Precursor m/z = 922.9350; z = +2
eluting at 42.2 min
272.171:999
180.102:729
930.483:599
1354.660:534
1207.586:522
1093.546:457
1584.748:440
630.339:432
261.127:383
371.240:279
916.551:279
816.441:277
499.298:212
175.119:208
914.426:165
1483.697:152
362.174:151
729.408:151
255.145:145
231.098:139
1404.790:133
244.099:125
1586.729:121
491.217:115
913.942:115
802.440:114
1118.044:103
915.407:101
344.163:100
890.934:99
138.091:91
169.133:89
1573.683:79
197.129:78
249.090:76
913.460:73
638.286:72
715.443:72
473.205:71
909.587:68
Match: LM[Oxidation]TEFNYNSVMQVPR, probability 0.99
Formula: C80H125N21O25S2 | Share of listed intensity explained: 76% | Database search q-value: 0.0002 | Stretches of unproven order: L1-M2
Labelled peaks: y2 272.171 | y8 930.483 | y11 1354.660 | y10 1207.586 | y9 1093.546 | y13 1584.748 | y5 630.339 | b2 261.127 | y3 371.240 | y7 816.441 | y4 499.298 | y1 175.119 | p-17^2 914.426 | y12 1483.697 | b3 362.174 | y6 729.408 | y2-17 255.145 | int TE 231.098 | b4 491.217 | b3-18 344.163 | p-64^2 890.934 | b2-64 197.129 | int M[Oxidation]T 249.090 | y8-17 913.460 | b5 638.286 | b4-18 473.205

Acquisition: The sample: method: data-dependent acquisition. The peptides result from digestion with trypsin. Peptide fragmentation: HCD.